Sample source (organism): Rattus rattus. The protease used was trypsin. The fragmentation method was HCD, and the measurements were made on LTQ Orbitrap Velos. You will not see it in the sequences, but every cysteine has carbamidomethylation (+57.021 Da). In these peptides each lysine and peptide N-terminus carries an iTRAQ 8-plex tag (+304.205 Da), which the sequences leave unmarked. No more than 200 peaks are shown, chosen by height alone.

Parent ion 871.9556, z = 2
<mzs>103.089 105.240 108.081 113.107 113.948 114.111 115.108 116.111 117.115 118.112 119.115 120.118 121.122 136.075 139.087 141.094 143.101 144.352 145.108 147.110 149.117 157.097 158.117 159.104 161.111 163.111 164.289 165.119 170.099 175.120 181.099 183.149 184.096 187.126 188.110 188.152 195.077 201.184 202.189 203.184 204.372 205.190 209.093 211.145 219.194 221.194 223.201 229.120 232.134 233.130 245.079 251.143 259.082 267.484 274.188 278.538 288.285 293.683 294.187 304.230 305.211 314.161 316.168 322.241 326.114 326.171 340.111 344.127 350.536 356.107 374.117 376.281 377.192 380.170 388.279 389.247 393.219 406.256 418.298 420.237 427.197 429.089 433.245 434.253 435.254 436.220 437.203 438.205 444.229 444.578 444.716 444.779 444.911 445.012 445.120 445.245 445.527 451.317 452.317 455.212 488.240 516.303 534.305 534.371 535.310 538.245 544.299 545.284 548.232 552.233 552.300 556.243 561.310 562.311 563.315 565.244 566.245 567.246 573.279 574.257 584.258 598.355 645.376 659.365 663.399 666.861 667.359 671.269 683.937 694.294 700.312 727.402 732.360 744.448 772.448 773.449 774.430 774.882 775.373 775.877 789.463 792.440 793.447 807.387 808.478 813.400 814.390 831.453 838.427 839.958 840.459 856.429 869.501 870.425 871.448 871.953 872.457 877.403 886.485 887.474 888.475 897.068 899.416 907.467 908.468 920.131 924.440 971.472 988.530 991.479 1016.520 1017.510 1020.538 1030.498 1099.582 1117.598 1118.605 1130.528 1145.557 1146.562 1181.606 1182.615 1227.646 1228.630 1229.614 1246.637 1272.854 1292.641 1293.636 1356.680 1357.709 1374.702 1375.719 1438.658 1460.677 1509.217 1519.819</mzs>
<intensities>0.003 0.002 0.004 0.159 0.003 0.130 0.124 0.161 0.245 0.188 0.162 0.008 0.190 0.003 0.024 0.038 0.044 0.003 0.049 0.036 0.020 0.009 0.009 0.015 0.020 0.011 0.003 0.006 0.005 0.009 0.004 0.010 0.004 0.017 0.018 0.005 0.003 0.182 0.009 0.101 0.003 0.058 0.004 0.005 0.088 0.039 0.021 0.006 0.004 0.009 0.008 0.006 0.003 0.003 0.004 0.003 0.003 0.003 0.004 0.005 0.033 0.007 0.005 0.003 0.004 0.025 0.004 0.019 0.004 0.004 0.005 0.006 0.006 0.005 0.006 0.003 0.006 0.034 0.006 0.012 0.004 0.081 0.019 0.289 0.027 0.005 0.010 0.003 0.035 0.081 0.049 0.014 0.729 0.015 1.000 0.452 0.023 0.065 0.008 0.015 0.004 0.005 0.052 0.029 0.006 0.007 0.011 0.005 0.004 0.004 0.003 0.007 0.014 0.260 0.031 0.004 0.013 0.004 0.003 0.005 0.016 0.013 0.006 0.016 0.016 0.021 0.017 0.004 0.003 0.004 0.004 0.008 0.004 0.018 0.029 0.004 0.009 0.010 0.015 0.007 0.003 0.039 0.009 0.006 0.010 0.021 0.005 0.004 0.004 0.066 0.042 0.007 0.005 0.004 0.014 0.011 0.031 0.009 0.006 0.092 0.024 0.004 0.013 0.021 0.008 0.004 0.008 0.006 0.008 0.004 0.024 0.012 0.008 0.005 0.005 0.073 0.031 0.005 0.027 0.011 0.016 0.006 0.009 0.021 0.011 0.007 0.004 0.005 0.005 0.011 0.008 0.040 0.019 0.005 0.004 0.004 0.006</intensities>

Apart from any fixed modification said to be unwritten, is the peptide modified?
Modified: yes (oxidation on M8).

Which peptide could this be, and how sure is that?
EQPLDEEM(ox)K, probability 99%

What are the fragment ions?
113.11: reporter, 114.11: reporter, 115.11: reporter, 116.11: reporter, 117.12: reporter, 118.11: reporter, 119.12: reporter, 120.12: reporter, 121.12: reporter, 305.21: cleaved tag, 406.26: a1, 434.25: b1, 435.25: b1 M+1, 451.32: y1, 452.32: y1 M+1, 544.30: b2-H2O, 545.28: b2-NH3, 562.31: b2, 563.32: b2 M+1, 598.36: y2, 659.37: b3, 663.40: y3-CH4SO, 727.40: y3, 744.45: a4, 772.45: b4, 773.45: b4 M+1, 792.44: y4-CH4SO, 793.45: y4-CH4SO M+1, 838.43: y4-H2O, 839.96: prec-CH4SO(2+), 840.46: prec-CH4SO(2+) M+1, 856.43: y4, 871.95: prec(2+), 887.47: b5, 888.48: b5 M+1, 907.47: y5-CH4SO, 908.47: y5-CH4SO M+1, 971.47: y5, 988.53: a6, 1016.52: b6, 1017.51: b6 M+1, 1020.54: y6-CH4SO, 1117.60: y7-CH4SO, 1118.61: y7-CH4SO M+1, 1145.56: b7, 1146.56: b7 M+1, 1181.61: y7, 1182.62: y7 M+1

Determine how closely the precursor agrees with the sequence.
With a calculated m/z of 871.9582, the error comes to -2.9 ppm.

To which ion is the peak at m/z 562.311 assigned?
At m/z 562.311 the ion is b2, which denotes the first 2 residues (EQ), charge 1+.